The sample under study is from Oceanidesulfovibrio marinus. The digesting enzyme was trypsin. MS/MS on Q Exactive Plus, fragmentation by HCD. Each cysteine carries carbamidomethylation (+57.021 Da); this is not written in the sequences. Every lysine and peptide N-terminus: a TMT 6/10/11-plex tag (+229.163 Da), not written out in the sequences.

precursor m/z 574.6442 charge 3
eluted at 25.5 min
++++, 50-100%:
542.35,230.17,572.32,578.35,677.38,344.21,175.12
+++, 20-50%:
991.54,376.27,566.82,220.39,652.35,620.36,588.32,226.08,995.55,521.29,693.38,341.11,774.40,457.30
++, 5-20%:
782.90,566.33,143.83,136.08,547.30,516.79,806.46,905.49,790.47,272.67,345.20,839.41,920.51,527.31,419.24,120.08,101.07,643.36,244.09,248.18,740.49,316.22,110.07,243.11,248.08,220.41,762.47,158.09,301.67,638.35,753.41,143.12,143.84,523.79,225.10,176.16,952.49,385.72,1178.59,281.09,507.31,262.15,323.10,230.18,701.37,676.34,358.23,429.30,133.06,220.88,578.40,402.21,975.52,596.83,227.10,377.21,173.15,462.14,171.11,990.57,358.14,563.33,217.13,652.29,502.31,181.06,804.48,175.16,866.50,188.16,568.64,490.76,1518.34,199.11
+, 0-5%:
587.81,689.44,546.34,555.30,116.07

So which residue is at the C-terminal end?
Arginine (R).

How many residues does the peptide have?
A total of 12 residues.

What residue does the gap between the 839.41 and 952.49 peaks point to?
Subtraction gives 113.08, which matches the residue mass of leucine or isoleucine (L/I) (113.08).

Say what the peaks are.
immonium Q 101.07; immonium F 120.08; immonium Y 136.08; y1-NH3 158.09; y1 175.12; cleaved tag 230.17; b3^2 272.67; b5-NH3^2 377.21; b5^2 385.72; y3-NH3 402.21; y3 419.24; b7^2 523.79; b3-NH3 527.31; y4 547.30; precursor-H2O^3 568.64; b8^2 588.32; b9^2 652.35; y5 676.34; b5-NH3 753.41; b11^2 774.40; y6 839.41; b6-NH3 866.50; y7 952.49; y9 1178.59

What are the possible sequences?
SARPELYEQPFR, near certain